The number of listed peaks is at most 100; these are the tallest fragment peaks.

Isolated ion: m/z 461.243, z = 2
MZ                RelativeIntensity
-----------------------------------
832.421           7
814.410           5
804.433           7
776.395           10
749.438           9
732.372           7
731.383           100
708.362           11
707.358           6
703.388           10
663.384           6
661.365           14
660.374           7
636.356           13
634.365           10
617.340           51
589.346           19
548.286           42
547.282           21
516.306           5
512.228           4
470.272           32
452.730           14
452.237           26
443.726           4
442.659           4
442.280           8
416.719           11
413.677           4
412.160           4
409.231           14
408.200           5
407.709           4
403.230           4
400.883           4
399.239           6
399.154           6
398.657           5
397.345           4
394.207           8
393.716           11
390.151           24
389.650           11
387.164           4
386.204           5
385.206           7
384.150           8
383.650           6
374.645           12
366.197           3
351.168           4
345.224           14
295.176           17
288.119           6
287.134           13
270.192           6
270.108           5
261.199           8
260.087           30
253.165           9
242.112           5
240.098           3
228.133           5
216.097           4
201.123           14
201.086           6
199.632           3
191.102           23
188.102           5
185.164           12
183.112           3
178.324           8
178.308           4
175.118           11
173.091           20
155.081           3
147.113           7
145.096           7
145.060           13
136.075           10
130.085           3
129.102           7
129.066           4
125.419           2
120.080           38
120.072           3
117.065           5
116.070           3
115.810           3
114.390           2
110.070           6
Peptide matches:
1) LREAFNTA | 98%
Mods: none
Chemical formula: C40H64N12O13
Intensity explained: 41%
Backbone bonds with an ion: 6 of 7
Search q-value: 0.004
Specificity: one end was not made by the enzyme
Residues whose order the peaks leave open: L1-R2
Annotation: {"731.38": "b6", "617.34": "b5", "120.08": "imm(F)", "470.27": "b4", "452.24": "prec-18(2+)", "191.10": "y2", "173.09": "y2-18", "589.35": "a5", "452.73": "prec-17(2+)", "287.13": "y3-18", "416.72": "b7(2+)", "703.39": "a6", "253.17": "b2-17", "442.28": "a4", "399.24": "b3", "288.12": "y3-17", "270.19": "b2", "407.71": "b7-18(2+)", "366.20": "b6(2+)"}

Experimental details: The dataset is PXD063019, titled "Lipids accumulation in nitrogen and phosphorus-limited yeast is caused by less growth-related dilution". Species listed for the study: Yarrowia lipolytica and Rhodotorula toruloides. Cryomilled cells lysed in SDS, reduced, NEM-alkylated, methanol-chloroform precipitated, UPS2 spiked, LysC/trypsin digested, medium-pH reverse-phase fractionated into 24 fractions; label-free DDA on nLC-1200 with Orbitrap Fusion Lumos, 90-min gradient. Experimental condition: strain: IFO0880; material: cells; method: label-free data-dependent acquisition, Orbitrap Fusion Lumos. Proteins were subjected to digestion with trypsin. Fragmentation was done with HCD.